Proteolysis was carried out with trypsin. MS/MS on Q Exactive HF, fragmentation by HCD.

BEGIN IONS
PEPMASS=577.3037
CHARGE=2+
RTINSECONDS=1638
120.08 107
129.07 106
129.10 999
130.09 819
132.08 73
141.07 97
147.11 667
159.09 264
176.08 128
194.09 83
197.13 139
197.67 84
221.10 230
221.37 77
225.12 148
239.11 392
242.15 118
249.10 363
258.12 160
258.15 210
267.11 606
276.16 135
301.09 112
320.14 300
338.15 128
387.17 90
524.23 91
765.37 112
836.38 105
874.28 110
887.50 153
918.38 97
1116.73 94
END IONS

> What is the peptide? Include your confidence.
HEAWLQLEK
Estimated confidence: 99%
Runners-up: nothing close

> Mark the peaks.
129.10 (y1-H2O+); 130.09 (y1-NH3+); 147.11 (y1+); 159.09 (imm. W); 239.11 (a2+); 242.15 (int. LQ); 249.10 (b2-H2O+); 258.12 (int. AW); 258.15 (y2-H2O+); 267.11 (b2+); 276.16 (y2+); 320.14 (b3-H2O+); 338.15 (b3+); 524.23 (b4+); 765.37 (b6+); 887.50 (y7+)